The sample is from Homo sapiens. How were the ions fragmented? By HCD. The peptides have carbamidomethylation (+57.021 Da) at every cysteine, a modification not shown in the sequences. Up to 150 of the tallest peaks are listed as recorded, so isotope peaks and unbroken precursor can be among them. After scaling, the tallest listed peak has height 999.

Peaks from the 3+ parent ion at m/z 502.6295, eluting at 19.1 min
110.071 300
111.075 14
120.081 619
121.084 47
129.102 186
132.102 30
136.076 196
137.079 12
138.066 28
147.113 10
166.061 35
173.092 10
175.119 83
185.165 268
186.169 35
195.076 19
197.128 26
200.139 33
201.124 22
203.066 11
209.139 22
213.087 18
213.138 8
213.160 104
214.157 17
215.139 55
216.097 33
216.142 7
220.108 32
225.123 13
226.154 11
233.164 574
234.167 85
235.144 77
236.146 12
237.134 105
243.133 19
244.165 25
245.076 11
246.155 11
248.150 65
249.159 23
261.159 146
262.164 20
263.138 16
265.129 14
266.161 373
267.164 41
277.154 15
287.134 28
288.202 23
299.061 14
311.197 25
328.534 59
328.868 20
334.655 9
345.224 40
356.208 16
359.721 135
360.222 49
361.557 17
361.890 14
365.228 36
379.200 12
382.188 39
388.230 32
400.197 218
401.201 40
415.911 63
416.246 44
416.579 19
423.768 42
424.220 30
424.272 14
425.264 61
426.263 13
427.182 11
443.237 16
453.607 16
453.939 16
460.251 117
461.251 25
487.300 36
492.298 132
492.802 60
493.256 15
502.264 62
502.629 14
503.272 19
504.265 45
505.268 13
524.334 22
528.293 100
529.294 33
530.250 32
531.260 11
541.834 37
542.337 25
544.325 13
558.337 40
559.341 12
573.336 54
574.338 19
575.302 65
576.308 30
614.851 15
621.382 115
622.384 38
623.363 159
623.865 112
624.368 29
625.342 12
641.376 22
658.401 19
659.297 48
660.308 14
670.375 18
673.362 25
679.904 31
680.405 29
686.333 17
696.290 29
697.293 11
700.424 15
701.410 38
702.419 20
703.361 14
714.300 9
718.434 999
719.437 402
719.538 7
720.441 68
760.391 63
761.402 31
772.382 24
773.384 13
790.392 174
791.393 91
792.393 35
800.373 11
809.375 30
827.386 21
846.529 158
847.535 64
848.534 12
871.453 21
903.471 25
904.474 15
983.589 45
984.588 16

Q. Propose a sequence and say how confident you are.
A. FIYVHKPPVHIR
Certainty: near certain

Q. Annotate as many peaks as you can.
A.
175.119: y1
288.202: y2
425.264: y3
524.334: y4
621.382: y5
311.197: y5++
718.434: y6
359.721: y6++
846.529: y7
423.768: y7++
983.589: y8
492.298: y8++
541.834: y9++
361.557: y9+++
623.363: y10++
415.911: y10+++
679.904: y11++
453.607: y11+++
261.159: b2
424.220: b3
701.410: y6-NH3
614.851: y10-NH3++
233.164: a2
502.629: precursor+++
197.128: int. PV
209.139: int. VH-CO
226.154: int. KP
235.144: int. YV-CO
237.134: int. VH
249.159: int. IY-CO
263.138: int. YV
266.161: int. HK
277.154: int. IY
365.228: int. VHK
400.197: int. YVH
528.293: int. YVHK
544.325: int. PPVHI
110.071: imm(H)
120.081: imm(F)
136.076: imm(Y)
111.075: imm(H) M+1
121.084: imm(F) M+1
137.079: imm(Y) M+1
234.167: a2 M+1
236.146: int. YV-CO M+1
262.164: b2 M+1
267.164: int. HK M+1
360.222: y6++ M+1
361.890: y9+++ M+1
401.201: int. YVH M+1
416.246: y10+++ M+1
416.579: y10+++ M+2
424.272: y7++ M+1
426.263: y3 M+1
453.939: y11+++ M+1
492.802: y8++ M+1
529.294: int. YVHK M+1
542.337: y9++ M+1
622.384: y5 M+1
623.865: y10++ M+1
624.368: y10++ M+2
680.405: y11++ M+1
702.419: y6-NH3 M+1
719.437: y6 M+1
720.441: y6 M+2
847.535: y7 M+1
848.534: y7 M+2
984.588: y8 M+1